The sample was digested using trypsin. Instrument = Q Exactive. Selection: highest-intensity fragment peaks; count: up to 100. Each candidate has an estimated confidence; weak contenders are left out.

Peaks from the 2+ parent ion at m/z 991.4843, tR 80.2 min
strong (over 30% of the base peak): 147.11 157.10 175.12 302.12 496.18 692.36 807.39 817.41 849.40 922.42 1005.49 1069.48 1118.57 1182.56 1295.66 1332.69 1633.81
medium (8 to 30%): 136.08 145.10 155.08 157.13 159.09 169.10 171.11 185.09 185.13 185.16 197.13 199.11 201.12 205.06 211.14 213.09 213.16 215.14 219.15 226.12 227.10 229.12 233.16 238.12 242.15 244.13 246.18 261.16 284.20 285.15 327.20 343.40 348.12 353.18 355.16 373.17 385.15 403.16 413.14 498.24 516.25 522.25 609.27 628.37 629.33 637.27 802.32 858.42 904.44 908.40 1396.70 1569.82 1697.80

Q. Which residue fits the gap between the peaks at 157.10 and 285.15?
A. With a residue mass of 128.06, glutamine (Q) matches the gap of 128.05.

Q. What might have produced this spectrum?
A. GVQPGM(+15.99)TLLFDDGLM(+15.99)EVK
P(correct): 98%

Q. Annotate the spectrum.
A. 147.11 (y1) | 157.10 (b2) | 246.18 (y2) | 285.15 (b3) | 302.12 (int PGM(+15.99)) | 403.16 (int PGM(+15.99)T) | 516.25 (int PGM(+15.99)TL) | 522.25 (y4) | 628.37 (y6-CH4SO) | 629.33 (int PGM(+15.99)TLL) | 692.36 (y6) | 807.39 (y7) | 817.41 (y15-CH4SO^2) | 849.40 (y15^2) | 858.42 (y8-CH4SO) | 904.44 (y16-H2O^2) | 922.42 (y8) | 1005.49 (y9-CH4SO) | 1069.48 (y9) | 1118.57 (y10-CH4SO) | 1182.56 (y10) | 1295.66 (y11) | 1332.69 (y12-CH4SO) | 1396.70 (y12) | 1633.81 (y15-CH4SO) | 1697.80 (y15)

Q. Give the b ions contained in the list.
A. b2 and b3.

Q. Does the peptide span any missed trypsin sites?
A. No missed cleavages.

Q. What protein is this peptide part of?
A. Pyruvate kinase (PANT1444_LOCUS11186, A0A7S0ENP3), residues 205 to 222.

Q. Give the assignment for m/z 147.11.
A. mz=147.11; ion=y1; description=the last residue (K), charge 1+